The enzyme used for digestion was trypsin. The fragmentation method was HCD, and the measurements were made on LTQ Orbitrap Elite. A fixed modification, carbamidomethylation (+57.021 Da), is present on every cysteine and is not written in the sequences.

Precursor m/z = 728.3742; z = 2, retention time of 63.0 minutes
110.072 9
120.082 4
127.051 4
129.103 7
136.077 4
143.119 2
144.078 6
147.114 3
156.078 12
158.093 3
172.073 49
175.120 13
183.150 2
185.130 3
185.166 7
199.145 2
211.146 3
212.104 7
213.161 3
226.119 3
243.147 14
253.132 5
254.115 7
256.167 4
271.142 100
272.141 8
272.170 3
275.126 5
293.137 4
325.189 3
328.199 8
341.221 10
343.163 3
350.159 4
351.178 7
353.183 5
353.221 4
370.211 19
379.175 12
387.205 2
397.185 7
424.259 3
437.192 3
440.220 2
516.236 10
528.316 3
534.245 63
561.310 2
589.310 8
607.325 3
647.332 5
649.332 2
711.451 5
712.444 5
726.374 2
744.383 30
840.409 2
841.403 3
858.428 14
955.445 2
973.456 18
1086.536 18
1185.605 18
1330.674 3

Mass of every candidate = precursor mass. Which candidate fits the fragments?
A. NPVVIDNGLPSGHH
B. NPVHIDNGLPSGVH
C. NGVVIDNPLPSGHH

NGVVIDNPLPSGHH, choice C.

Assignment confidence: firm, 99%
Peak labels: imm H (110.07), a2 (144.08), y1 (156.08), b2 (172.07), PL-CO internal (183.15), VI-CO internal (185.17), VV internal (199.15), PL internal (211.15), NP internal (212.10), VI internal (213.16), a3 (243.15), b3-H2O (253.13), b3-NH3 (254.12), GVV internal (256.17), b3 (271.14), y2-H2O (275.13), y2 (293.14), NPL internal (325.19), IDN internal (343.16), y3 (350.16), b4-NH3 (353.18), b4 (370.21), PSGH internal (379.18), y4 (437.19), IDNP internal (440.22), y5-H2O (516.24), y5 (534.25), PLPSGH internal (589.31), y6 (647.33), y7-H2O (726.37), y7 (744.38), y8-H2O (840.41), y8-NH3 (841.40), y8 (858.43), y9-H2O (955.45), y9 (973.46), y10 (1086.54), y11 (1185.61)